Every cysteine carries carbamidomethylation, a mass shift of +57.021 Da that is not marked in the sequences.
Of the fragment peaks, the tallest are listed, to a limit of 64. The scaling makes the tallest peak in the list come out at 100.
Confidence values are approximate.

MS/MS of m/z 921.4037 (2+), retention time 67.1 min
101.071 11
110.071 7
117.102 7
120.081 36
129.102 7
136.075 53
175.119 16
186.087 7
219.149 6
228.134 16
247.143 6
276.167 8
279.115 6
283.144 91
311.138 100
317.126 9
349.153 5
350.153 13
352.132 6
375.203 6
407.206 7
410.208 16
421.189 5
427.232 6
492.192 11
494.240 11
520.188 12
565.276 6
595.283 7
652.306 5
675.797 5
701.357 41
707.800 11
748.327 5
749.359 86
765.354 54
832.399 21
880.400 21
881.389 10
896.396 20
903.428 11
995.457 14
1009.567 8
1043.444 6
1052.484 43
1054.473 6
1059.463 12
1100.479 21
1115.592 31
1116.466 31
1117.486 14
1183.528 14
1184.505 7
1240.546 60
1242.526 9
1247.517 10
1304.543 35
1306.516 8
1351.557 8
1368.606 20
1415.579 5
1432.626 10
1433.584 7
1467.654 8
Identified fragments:
y1: 175.119
y2: 276.167
y3: 407.206
y4: 494.240
y5: 565.276
y6: 652.306
y7: 749.359
y8: 896.396
y9: 1059.463
y11: 1247.517
y12: 1304.543
b2: 311.138
b3: 410.208
b5: 595.283
y8-CH4SO: 832.399
y9-CH4SO: 995.457
y10-CH4SO: 1052.484
y11-CH4SO: 1183.528
y12-CH4SO: 1240.546
y13-CH4SO: 1368.606
y13-NH3: 1415.579
y13-H2O++: 707.800
a2: 283.144
internal QG: 186.087
internal FV-CO: 219.149
internal VQ: 228.134
internal FV: 247.143
internal QGM: 317.126
internal MGY: 352.132
internal FVQ: 375.203
imm. Q: 101.071
imm. F: 120.081
imm. Y: 136.075
Match: YFVQGMGYM[+15.9949]PSASMTR (fair); else YFVQGM[+15.9949]GYMPSASMTR (speculative)
Species: Homo sapiens
Measured neutral mass: 1840.793 Da

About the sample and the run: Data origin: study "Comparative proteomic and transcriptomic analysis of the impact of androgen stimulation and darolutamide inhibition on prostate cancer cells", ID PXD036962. Species sampled: Homo sapiens. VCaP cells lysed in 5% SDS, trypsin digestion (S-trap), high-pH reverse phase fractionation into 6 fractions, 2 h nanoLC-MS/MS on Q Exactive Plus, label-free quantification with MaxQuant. Sample details: strain: VCaP; material: prostate cancer cell line. The protease used was trypsin. For these measurements the instrument was Q Exactive Plus and fragmentation was done by HCD.